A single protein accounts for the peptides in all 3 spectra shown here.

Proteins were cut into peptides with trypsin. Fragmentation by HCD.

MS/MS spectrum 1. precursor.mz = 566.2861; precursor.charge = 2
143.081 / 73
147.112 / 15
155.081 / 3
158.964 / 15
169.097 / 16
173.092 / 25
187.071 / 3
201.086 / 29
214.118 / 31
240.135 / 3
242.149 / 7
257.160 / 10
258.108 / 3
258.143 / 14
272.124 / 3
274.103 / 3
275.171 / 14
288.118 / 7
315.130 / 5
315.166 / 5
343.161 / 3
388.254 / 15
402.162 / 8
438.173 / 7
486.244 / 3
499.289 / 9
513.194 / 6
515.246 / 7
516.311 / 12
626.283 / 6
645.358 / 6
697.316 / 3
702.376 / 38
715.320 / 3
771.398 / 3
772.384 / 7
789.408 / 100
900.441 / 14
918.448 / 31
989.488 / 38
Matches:
1. AAAESGEQLQK - near certain
Annotation: {"y1": 147.112, "y2": 275.171, "y3": 388.254, "y4": 516.311, "y5": 645.358, "y6": 702.376, "y7": 789.408, "y8": 918.448, "y9": 989.488, "b2": 143.081, "b3": 214.118, "b4": 343.161, "y2-H2O": 257.160, "y2-NH3": 258.143, "y4-NH3": 499.289, "y7-H2O": 771.398, "y7-NH3": 772.384, "y8-H2O": 900.441, "y9-H2O++": 486.244, "a4": 315.166, "int. AE-CO": 173.092, "int. GE": 187.071, "int. AE": 201.086, "int. QL": 242.149, "int. EQ": 258.108, "int. AAE": 272.124, "int. ESG": 274.103, "int. AES": 288.118, "int. GEQ": 315.130, "int. SGEQ": 402.162}

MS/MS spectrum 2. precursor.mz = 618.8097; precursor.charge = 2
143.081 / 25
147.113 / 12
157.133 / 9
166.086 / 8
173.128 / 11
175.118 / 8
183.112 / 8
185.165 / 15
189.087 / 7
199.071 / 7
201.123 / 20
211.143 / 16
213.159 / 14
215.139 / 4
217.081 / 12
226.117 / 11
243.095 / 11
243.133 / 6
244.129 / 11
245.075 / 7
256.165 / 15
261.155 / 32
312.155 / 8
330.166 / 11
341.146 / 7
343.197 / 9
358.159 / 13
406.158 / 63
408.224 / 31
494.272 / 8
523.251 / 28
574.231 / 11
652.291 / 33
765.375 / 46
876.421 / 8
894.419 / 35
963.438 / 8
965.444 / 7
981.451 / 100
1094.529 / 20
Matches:
1. AALSELEDFNK - near certain
Annotation: {"y1": 147.113, "y2": 261.155, "y3": 408.224, "y4": 523.251, "y5": 652.291, "y6": 765.375, "y7": 894.419, "y8": 981.451, "y9": 1094.529, "b2": 143.081, "b3": 256.165, "b4": 343.197, "y2-NH3": 244.129, "y8-H2O": 963.438, "int. LS-CO": 173.128, "int. LS-H2O": 183.112, "int. SE-CO": 189.087, "int. SE-H2O": 199.071, "int. LS": 201.123, "int. EL-CO": 215.139, "int. SE": 217.081, "int. EL": 243.133, "int. ED": 245.075, "int. LSE-H2O": 312.155, "int. LSE": 330.166, "int. LED": 358.159}

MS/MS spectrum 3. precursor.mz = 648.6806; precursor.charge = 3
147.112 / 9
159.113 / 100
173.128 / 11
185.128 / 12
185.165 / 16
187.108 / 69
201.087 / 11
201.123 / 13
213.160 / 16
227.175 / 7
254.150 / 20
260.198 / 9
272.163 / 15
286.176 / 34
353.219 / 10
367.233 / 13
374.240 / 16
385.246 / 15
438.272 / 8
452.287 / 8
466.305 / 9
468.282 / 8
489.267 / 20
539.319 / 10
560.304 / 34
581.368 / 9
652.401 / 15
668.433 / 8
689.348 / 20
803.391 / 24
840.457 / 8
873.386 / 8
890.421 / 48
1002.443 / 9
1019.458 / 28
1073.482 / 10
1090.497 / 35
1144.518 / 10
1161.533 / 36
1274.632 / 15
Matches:
1. SVVLASLLAAESNEADNLK - near certain
Annotation: {"y1": 147.112, "y2": 260.198, "y3": 374.240, "y4": 489.267, "y5": 560.304, "y6": 689.348, "y7": 803.391, "y8": 890.421, "y9": 1019.458, "y10": 1090.497, "y11": 1161.533, "y12": 1274.632, "b2": 187.108, "b3": 286.176, "y8-NH3": 873.386, "y9-NH3": 1002.443, "y10-NH3": 1073.482, "y11-NH3": 1144.518, "b5-H2O": 452.287, "b6-H2O": 539.319, "b7-H2O": 652.401, "a2": 159.113, "int. SL-CO": 173.128, "int. LA": 185.128, "int. VL-CO": 185.165, "int. AE": 201.087, "int. SL": 201.123, "int. VL": 213.160, "int. LL": 227.175, "int. LAS-H2O": 254.150, "int. LAS": 272.163, "int. LASL": 385.246}

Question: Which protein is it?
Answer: Methyl-accepting transducer domain-containing protein (B9G79_17005, A0A1Z3NCH8, Bdellovibrio bacteriovorus).

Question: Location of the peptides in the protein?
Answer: SVVLASLLAAESNEADNLK (64-82), AALSELEDFNK (143-153), AAAESGEQLQK (384-394).

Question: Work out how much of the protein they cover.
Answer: Residue count: 41 covered of 471 total (9%).